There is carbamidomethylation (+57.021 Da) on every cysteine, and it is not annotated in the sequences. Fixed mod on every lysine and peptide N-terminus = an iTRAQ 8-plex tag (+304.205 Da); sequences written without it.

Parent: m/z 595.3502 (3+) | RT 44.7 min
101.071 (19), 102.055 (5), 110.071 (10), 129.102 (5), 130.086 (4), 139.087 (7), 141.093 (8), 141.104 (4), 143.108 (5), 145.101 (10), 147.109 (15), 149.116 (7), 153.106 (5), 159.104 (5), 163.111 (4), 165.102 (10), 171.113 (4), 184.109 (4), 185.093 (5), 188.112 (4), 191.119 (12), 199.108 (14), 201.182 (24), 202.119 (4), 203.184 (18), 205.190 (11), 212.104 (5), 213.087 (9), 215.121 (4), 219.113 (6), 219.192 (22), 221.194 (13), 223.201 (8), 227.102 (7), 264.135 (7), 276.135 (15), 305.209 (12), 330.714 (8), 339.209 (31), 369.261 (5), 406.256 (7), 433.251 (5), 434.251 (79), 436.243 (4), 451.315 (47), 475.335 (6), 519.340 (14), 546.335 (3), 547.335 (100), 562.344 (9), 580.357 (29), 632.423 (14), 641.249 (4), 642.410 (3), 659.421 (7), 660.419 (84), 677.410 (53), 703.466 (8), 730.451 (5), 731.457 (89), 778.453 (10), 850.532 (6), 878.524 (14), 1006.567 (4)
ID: ELLAFQTPEK, 99%
PTMs: only the fixed ones; Calculated monoisotopic mass: 1783.0341 Da; Precursor error: -3.0 ppm; Backbone bonds with an ion: 9 of 9; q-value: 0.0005
Annotation:
y1	451.315
y2	580.357
y3	677.410
y3++	339.209
y4	778.453
b1	434.251
b2	547.335
b3	660.419
b4	731.457
b5	878.524
y2-H2O	562.344
b3-H2O	642.410
a1	406.256
a2	519.340
a3	632.423
a4	703.466
a5	850.532
internal-TP-CO	171.113
internal-TP	199.108
internal-AF	219.113
internal-PE	227.102
internal-FQ	276.135
immonium Q	101.071
immonium E	102.055
intact tag	305.209

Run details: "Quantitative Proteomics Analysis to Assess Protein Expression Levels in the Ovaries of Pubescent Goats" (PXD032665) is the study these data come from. The analysed material came from Capra hircus. Sample conditions: strain: Anhui white goat; material: ovary; itraq mix: prepubertal and pubertal ovaries. The proteins were cleaved with trypsin. Analysis was carried out on Q Exactive HF.